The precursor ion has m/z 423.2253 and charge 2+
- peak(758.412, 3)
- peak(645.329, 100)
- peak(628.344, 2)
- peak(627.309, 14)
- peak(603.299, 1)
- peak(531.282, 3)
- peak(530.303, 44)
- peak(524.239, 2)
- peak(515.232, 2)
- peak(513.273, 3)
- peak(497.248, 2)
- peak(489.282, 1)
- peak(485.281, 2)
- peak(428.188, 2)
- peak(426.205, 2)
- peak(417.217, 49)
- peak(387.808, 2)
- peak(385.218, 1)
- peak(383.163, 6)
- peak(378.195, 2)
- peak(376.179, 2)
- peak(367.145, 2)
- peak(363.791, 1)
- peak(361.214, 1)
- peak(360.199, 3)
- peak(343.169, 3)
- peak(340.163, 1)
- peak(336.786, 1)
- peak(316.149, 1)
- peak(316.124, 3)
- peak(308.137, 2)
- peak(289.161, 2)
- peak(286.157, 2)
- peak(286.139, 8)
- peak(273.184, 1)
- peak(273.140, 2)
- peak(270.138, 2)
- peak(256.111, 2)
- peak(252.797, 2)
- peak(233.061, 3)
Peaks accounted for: 289.161 -> y2, 360.199 -> y3, 417.217 -> y4, 530.303 -> y5, 645.329 -> y6, 758.412 -> y7, 316.149 -> b3, 343.169 -> y3-NH3, 513.273 -> y5-NH3, 286.139 -> int. DLG
Leading candidate: SLDLGANR
Estimated confidence: near certain
Formula: C34H60N12O13 | Precursor mass error: -5.0 ppm | Matched intensity: 75% | Bonds covered: 6 of 7

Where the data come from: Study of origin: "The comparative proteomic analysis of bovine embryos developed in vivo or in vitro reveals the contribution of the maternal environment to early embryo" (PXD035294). Sample species: Bos taurus. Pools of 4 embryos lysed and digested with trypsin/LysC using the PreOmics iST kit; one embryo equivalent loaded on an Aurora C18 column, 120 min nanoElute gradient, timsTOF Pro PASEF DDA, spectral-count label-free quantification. Sample conditions: material: pool of 4 embryos; time: 8-12 cell stage. Protein digestion was performed with trypsin. Tandem mass spectra were obtained on timsTOF.